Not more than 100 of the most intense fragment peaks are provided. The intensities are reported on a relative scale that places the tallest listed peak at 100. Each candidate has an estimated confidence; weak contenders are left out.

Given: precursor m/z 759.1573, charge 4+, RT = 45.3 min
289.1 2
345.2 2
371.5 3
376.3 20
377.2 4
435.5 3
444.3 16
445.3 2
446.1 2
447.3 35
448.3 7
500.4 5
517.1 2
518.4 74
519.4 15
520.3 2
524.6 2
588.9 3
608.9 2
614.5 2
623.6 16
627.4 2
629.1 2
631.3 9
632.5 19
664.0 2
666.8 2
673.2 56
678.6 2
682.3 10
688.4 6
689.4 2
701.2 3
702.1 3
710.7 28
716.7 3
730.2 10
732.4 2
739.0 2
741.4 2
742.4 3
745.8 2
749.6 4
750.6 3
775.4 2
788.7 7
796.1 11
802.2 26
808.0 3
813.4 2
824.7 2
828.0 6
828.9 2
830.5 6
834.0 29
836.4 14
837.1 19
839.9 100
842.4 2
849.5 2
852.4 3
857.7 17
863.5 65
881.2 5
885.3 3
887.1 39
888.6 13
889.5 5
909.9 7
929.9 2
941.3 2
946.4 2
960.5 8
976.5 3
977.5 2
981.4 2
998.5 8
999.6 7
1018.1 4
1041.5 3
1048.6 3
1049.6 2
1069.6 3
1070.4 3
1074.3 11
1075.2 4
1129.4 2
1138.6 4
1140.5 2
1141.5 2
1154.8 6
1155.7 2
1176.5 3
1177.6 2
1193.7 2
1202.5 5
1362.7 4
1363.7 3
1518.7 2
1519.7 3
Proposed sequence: (+229.16)-DVPFSLC(+57.02)QSVGVGQNTDIQQIAAK(+229.16) (prob. 99%)
Chemical formula: C126[13C]8H219N33[15N]2O42S
Calculated mass: 3032.6007 Da
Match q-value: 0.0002
Taxon: Homo sapiens
Residues the ladder does not order: D1-V2, P3-F4, S5-L6, V12-G13, N15-T16, D17-I18
Fragment matches:
- 518.4: y3
- 447.3: y2
- 376.3: y1
- 632.5: b9^2
- 444.3: b2
- 519.4: y3 iso1
- 836.4: y14^2
- 888.6: b6
- 1074.3: b18^2
- 730.2: y11^2
- 631.3: y4
- 960.5: b16^2
- 448.3: y2 iso1
- 688.4: b4
- 889.5: b6 iso1
- 1362.7: b10
- 377.2: y1 iso1
- 1363.7: b10 iso1
- 808.0: y13^2
- 852.4: b14^2
- 1176.5: b8
- 1048.6: b7
- 742.4: y5-NH3
- 445.3: b2 iso1
- 1049.6: b7 iso1
- 1177.6: b8 iso1
- 689.4: b4 iso1

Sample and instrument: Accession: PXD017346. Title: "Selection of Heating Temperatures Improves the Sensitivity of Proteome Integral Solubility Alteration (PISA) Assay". The material is from Homo sapiens. Sample conditions: material: cell line lysate. Protease: trypsin. Run on Orbitrap Fusion, fragmented with CID. Fragment masses are of low resolution, good to about 0.5 m/z.